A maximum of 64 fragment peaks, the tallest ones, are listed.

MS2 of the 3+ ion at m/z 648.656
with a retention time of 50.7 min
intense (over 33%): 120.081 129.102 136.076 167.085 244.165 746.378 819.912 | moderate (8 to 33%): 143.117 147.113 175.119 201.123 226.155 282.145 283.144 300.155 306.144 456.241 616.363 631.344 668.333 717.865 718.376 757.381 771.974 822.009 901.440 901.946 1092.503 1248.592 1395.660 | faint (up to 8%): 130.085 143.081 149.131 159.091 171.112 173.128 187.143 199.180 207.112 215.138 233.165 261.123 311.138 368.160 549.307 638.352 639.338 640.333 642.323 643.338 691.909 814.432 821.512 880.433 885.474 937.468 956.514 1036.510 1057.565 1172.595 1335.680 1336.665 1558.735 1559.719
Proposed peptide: AAYFGVYDTAKGMLPDPK - 99%
Molecular formula: C90H134N20O26S; Calculated mass: 1942.9499 Da; Intensity explained: 60%; Cleavages seen: 13 of 17; Order not fixed by the main ion series: G12-L14, P15-D16
Peak assignments: 120.081 (imm F), 129.102 (y1-H2O), 130.085 (y1-NH3), 136.076 (imm Y), 143.081 (b2), 147.113 (y1), 226.155 (y2-H2O), 244.165 (y2), 283.144 (internal-YF-CO), 306.144 (b3), 311.138 (internal-YF), 368.160 (internal-YFG), 456.241 (y4), 668.333 (y12++), 717.865 (y13++), 746.378 (y14++), 757.381 (y7), 819.912 (y15++), 885.474 (y8), 901.440 (y16++), 901.946 (y16++ isotope), 956.514 (y9), 1057.565 (y10), 1172.595 (y11)

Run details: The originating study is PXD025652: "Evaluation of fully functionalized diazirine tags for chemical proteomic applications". The analysed material came from Homo sapiens. Photo-affinity labeling with fully functionalized diazirine tags was used to compare the proteins captured by different tags and probes in human cells. Labeled proteins were enriched on streptavidin and quantified by TMT 10-plex proteomics. Click to biotin-azide, streptavidin enrichment, on-bead trypsin digestion, TMT10 labeling, high-pH fractionation, nanoLC on Orbitrap Fusion Lumos with MS3 quantification. For digestion, trypsin was used. These are HCD spectra acquired on Orbitrap Fusion Lumos.